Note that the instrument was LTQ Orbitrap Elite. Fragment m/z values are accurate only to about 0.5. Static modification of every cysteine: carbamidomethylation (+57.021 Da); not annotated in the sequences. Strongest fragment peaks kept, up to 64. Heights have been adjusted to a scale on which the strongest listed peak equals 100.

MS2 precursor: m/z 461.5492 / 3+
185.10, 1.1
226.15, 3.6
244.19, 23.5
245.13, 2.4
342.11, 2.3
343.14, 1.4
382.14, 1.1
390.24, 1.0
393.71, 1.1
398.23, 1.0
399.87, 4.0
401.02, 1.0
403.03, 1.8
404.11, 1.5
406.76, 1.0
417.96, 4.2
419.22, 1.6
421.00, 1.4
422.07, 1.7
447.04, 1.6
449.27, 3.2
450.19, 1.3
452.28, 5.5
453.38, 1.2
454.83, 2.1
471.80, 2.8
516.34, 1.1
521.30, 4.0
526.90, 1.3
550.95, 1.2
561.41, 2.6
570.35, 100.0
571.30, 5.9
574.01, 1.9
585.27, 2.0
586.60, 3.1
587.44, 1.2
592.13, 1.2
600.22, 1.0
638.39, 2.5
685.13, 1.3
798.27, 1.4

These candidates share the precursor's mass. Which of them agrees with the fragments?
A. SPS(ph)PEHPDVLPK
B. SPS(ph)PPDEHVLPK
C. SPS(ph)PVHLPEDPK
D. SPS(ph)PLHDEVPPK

C, i.e. SPS(ph)PVHLPEDPK.

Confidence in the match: 0.95
Fragment matches:
- y2+, 244.19
- y5+, 585.27
- b4+, 449.27
- b10++, 570.35
- y2-H2O+, 226.15
- y3-NH3+, 342.11
- b10-H3PO4++, 521.30
- b10-H2O++, 561.41